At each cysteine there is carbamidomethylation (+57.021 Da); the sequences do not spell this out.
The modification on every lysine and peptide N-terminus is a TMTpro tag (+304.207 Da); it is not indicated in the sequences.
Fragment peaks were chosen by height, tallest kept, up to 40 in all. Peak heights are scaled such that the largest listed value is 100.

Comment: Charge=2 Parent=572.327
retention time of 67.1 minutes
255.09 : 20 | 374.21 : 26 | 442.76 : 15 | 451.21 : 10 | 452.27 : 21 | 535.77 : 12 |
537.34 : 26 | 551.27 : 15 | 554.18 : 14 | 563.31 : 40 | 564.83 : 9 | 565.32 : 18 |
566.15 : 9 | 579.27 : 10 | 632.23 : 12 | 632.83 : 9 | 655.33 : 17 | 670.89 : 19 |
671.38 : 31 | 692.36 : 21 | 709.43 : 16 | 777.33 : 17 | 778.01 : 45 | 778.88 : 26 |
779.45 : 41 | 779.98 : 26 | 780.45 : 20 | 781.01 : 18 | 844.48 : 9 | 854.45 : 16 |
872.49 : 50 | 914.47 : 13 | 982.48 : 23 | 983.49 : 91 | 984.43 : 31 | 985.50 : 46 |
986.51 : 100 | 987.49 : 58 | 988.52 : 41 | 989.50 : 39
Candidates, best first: {"FLGSYPR": "confident, 99%"}
Modified residues: only the fixed ones; Molecular formula: C48[13C]7H83N11[15N]2O13; Monoisotopic mass: 1142.6409 Da; Explained intensity: 23%; Residues whose order the peaks leave open: G3-S4, P6-R7
Annotation: 255.09: y2-NH3; 452.27: b1; 537.34: a2; 563.31: precursor-H2O^2; 565.32: b2; 579.27: y5; 692.36: y6; 709.43: b4; 844.48: a5; 854.45: b5-H2O; 872.49: b5

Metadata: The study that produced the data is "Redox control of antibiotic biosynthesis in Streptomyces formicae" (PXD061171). Organism: Streptomyces formicae. The sample: material: whole-cell biomass; medium: SFM agar; time: 5 days growth. The digest was prepared with trypsin. How were the spectra acquired? On Orbitrap Eclipse, using CID. Expect fragment mass errors of up to 0.5 m/z.